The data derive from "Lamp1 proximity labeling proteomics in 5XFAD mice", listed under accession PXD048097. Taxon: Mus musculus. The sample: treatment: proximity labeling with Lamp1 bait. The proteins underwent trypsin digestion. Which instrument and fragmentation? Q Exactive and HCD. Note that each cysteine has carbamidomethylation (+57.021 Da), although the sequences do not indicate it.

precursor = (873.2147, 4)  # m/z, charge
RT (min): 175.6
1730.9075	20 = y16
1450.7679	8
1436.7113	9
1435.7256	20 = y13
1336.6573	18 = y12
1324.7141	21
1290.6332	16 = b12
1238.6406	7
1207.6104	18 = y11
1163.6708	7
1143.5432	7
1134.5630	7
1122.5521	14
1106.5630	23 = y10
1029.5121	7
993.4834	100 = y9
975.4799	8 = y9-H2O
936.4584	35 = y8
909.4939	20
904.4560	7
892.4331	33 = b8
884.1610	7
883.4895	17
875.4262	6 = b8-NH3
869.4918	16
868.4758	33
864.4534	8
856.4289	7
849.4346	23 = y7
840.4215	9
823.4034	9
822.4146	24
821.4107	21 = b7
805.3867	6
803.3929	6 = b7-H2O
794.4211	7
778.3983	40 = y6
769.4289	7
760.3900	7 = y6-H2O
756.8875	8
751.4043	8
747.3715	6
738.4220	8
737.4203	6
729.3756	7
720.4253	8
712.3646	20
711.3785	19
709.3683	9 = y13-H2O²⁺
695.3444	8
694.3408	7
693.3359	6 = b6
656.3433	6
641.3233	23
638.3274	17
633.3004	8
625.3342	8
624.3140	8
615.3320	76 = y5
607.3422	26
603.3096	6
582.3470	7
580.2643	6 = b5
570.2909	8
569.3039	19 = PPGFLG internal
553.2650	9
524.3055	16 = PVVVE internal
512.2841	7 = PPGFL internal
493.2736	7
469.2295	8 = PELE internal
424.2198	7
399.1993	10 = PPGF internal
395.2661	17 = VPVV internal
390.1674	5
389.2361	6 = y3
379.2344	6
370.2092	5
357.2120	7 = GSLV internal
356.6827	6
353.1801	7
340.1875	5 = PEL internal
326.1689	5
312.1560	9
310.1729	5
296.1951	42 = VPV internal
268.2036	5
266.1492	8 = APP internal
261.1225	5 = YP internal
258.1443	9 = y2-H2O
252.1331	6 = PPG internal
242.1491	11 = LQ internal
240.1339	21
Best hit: YSTEVLQAPPGFLGSLVPVVVETLGSAYPELEK (near certain)
Modifications: none; Precursor error: -1.0 ppm; Matched intensity: 53%; Backbone bonds with an ion: 16 of 32; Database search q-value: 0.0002; Protein's organism: Mus musculus; Measured neutral mass: 3488.830 Da; Order taken from the database: Y1-V5, P9-F12, L13-V17, P18-V20, P29-E30, L31-K33